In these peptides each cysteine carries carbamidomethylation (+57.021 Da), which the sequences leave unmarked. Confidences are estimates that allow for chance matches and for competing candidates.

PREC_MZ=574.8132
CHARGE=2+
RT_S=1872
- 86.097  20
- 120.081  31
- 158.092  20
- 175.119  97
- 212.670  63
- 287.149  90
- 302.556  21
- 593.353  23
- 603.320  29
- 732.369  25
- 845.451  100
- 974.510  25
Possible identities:
* FRLEAQAASR | 0.90
PTMs: none; Chemical formula: C49H81N17O15; Calculated mass: 1147.6098 Da; Bonds covered: 4 of 9; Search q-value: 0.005; Observed mass: 1147.612 Da; Order taken from the database: F1-R2, A5-S9
Peak assignments: imm(L/I) 86.097 | imm(F) 120.081 | y_1-NH3 158.092 | y_1 175.119 | b_2-NH3 287.149 | y_6 603.320 | y_7 732.369 | y_8 845.451 | b_9 974.510

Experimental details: Sampled organism(s): Microbacterium sp. Conditions of this sample: strain: Viu2A. Protein digestion was performed with trypsin. The spectra were recorded on Q Exactive HF.